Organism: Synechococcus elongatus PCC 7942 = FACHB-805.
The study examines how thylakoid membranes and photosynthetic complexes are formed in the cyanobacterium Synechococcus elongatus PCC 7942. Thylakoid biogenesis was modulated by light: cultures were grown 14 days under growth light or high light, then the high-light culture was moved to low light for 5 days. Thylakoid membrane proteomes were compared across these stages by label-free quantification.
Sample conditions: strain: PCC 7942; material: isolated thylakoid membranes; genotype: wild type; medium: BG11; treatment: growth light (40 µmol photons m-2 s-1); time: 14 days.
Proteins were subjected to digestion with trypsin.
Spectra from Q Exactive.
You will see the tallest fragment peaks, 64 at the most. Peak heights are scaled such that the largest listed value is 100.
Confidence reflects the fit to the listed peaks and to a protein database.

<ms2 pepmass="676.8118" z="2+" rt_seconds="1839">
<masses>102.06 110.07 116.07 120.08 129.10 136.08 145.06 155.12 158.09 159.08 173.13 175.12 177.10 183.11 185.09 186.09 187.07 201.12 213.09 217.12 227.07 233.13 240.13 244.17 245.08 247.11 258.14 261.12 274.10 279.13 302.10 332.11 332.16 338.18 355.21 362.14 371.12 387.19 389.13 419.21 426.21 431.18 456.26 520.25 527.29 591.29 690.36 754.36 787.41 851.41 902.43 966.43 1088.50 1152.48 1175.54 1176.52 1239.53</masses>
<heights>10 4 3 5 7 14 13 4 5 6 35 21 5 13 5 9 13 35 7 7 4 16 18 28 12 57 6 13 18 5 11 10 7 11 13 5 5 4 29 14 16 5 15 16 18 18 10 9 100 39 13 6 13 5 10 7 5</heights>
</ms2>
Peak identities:
175.12 → y1 +R
419.21 → y3 +PM(+15.99)
520.25 → y4 +T
591.29 → y5 +A
754.36 → y6 +Y
851.41 → y7 +P
426.21 → y7++
966.43 → y8 +D
1239.53 → y11 +SGE
201.12 → b2 +IS
258.14 → b3 +G
387.19 → b4 +E
158.09 → y1-NH3
355.21 → y3-CH4SO
456.26 → y4-CH4SO
527.29 → y5-CH4SO
690.36 → y6-CH4SO
787.41 → y7-CH4SO
902.43 → y8-CH4SO
1088.50 → y10-CH4SO
1175.54 → y11-CH4SO
183.11 → b2-H2O
240.13 → b3-H2O
173.13 → a2
274.10 → internal SGE
302.10 → internal GED
332.16 → internal PYA
389.13 → internal SGED
102.06 → E immonium
136.08 → Y immonium
ID: ISGEDPYATPM(+15.99)R
Est. probability: 0.99
Other contenders: none found
Theoretical neutral mass: 1351.6078 Da
Bond coverage: 10 of 11
Measured neutral mass: 1351.609 Da